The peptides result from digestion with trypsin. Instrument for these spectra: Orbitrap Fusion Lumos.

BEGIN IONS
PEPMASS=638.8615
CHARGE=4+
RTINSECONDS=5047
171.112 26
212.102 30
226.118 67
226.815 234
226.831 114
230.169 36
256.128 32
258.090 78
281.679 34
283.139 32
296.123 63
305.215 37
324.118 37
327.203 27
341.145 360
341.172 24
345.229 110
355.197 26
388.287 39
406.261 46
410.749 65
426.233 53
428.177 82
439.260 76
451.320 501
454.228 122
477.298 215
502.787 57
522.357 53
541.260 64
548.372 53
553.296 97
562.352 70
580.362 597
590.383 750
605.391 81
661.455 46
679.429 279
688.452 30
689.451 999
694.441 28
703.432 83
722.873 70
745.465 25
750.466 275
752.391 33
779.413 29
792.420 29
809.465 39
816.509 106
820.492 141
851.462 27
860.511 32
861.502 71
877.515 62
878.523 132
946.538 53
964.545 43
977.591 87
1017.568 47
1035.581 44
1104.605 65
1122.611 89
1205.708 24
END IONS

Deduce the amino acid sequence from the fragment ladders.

Given a precursor m/z of 638.8615 and a charge of 4+, the neutral mass equals 2551.417 Da.

y ions in order from the C-terminus, measured from water plus a proton (19.018):
y1 451.320: +432.302 = K(+304.21)
y2 580.362: +129.042 = E
y3 679.429: +99.067 = V
y4 750.466: +71.037 = A
y5 878.523: +128.057 = Q
y6 977.591: +99.068 = V
y8 1205.708: +228.117 = maybe D + L/I, or E + V; order not shown
Last y ion to whole peptide (MH+): 1346.72 = an open gap

Series: b; read from: N-terminus; start: a proton (1.007):
b1 406.261: +405.254 = T with the terminal +304.21
b2 477.298: +71.037 = A
b3 590.383: +113.085 = L/I
b4 689.451: +99.068 = V
b5 820.492: +131.041 = M
b6 877.515: +57.023 = G
b7 964.545: +87.030 = S
b8 1035.581: +71.036 = A
b9 1122.611: +87.030 = S

Between the cleavages of b 1122.611 and y 1205.708, by the precursor mass: 225.11 = maybe P + Q; order not shown

Result: (+304.21)-TALVMGSAS{225.11}{228.117}VQAVEK(+304.21), incomplete where a mass is shown. Leu and Ile weigh the same, so both are written L.

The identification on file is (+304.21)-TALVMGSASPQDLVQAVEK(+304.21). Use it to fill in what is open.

PQ accounts for the 225.11 gap (calc. 225.111).
DL accounts for the 228.117 gap (calc. 228.111).
The peptide's calculated mass is 2551.418 Da.

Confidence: 0.99
Peak identities: 171.112 is int AV | 226.118 is int PQ | 256.128 is int ASP | 281.679 is y2-H2O(2+) | 305.215 is whole tag | 341.145 is int PQD | 406.261 is b1 | 428.177 is int SPQD | 451.320 is y1 | 454.228 is int PQDL | 477.298 is b2 | 553.296 is int PQDLV | 562.352 is y2-H2O | 580.362 is y2 | 590.383 is b3 | 661.455 is a4 | 679.429 is y3 | 689.451 is b4 | 750.466 is y4 | 820.492 is b5 | 860.511 is y5-H2O | 861.502 is y5-NH3 | 877.515 is b6 | 878.523 is y5 | 946.538 is b7-H2O | 964.545 is b7 | 977.591 is y6 | 1017.568 is b8-H2O | 1035.581 is b8 | 1104.605 is b9-H2O | 1122.611 is b9 | 1205.708 is y8